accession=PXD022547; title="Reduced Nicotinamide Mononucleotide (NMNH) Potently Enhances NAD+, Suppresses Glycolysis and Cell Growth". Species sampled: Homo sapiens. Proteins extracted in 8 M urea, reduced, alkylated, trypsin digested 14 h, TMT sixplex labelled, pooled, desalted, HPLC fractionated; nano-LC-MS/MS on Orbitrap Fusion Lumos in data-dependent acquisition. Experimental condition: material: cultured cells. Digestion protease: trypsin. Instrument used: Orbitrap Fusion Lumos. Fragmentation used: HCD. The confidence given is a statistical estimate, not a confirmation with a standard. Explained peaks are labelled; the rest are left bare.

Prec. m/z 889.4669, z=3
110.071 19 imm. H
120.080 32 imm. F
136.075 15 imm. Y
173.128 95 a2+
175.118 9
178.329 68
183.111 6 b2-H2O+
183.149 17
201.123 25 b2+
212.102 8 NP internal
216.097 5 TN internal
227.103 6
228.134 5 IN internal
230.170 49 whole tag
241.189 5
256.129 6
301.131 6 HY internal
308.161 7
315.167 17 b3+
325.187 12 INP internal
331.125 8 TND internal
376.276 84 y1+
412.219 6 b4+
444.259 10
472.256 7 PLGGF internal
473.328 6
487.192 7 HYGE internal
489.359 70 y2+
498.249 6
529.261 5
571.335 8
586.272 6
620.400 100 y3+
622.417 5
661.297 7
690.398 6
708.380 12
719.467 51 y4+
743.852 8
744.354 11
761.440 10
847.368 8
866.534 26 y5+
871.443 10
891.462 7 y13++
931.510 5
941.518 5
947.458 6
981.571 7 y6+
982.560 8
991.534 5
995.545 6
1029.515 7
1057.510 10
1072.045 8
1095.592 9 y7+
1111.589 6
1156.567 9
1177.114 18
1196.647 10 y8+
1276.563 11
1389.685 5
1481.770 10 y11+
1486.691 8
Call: SINPLGGFVHYGEVTNDFVMLK(tmt)
Estimated confidence: 0.99
Mods: a TMT 6/10/11-plex tag on K22; Elemental formula: C120[13C]4H189N28[15N]O34S; Mass error: +0.4 ppm; Cleavages seen: 13 of 21; Precursor neutral mass: 2665.379 Da; Residues the ladder does not order: S1-I2, L5-V9, H10-Y11, G12-V14